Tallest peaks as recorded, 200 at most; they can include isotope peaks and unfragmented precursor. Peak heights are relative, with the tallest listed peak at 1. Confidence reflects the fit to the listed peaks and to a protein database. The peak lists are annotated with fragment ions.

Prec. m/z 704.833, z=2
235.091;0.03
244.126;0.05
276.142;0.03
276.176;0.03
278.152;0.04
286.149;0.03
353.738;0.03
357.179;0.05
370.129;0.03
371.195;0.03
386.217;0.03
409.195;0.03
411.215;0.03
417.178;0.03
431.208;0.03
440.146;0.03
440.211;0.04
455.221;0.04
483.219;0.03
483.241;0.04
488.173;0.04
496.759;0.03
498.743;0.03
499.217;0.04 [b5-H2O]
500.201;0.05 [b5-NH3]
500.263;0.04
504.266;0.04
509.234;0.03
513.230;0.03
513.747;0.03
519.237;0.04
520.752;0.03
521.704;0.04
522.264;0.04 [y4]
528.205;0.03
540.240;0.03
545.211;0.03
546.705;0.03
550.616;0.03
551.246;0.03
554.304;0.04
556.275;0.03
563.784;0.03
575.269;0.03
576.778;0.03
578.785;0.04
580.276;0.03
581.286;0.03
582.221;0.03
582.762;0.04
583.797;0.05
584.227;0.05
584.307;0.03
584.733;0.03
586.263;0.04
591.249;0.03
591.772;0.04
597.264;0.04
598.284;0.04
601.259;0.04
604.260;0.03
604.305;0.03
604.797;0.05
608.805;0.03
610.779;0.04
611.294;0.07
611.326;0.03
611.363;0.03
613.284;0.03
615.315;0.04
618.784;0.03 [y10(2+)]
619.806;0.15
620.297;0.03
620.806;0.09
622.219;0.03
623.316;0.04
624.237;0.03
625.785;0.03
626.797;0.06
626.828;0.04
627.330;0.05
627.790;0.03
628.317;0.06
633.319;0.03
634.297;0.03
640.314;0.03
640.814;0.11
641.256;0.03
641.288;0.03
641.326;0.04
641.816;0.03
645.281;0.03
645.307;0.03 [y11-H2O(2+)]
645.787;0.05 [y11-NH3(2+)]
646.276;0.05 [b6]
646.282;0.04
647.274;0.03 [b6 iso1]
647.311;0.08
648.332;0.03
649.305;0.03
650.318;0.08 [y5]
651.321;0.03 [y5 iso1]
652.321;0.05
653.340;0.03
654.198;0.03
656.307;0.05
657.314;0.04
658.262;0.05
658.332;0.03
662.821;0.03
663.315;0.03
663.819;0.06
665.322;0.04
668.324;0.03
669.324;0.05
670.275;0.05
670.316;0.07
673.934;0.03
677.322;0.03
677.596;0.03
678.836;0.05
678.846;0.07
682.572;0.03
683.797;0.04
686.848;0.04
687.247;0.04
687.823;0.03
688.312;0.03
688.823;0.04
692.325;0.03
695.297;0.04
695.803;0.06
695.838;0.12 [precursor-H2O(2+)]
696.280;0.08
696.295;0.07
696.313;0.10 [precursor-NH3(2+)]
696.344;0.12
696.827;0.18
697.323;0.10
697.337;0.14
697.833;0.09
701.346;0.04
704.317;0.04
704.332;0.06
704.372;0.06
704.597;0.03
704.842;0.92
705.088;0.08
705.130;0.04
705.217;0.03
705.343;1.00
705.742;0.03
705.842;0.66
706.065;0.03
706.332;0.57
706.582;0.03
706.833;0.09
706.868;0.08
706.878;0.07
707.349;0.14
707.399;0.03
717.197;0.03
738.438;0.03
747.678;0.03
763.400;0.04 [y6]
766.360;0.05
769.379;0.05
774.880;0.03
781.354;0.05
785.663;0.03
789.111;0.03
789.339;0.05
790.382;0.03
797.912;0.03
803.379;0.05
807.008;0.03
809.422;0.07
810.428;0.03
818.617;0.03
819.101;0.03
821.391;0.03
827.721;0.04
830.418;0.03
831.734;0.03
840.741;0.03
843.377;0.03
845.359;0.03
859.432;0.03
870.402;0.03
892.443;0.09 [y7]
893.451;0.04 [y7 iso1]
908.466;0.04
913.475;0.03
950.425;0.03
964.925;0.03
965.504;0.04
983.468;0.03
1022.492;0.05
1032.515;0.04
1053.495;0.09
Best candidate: TATNEEIQEM(ox)VK (90%)
Explained intensity: 7%
Backbone bonds with an ion: 5 of 11
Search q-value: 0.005
Order not shown by the fragments: T1-A2, T3-E5, E9-K12

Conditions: Species: Phocaeicola dorei CL02T00C15. The study asks how Bacteroides species change Clostridioides difficile toxin expression in mixed biofilms. Proteomics compares Phocaeicola (Bacteroides) dorei biofilms grown alone with biofilms co-cultured with C. difficile, three biological replicates each. Experimental condition: strain: CL02T00C15; medium: SAB+ broth. Enzyme: trypsin. Mass spectrometer: timsTOF Pro.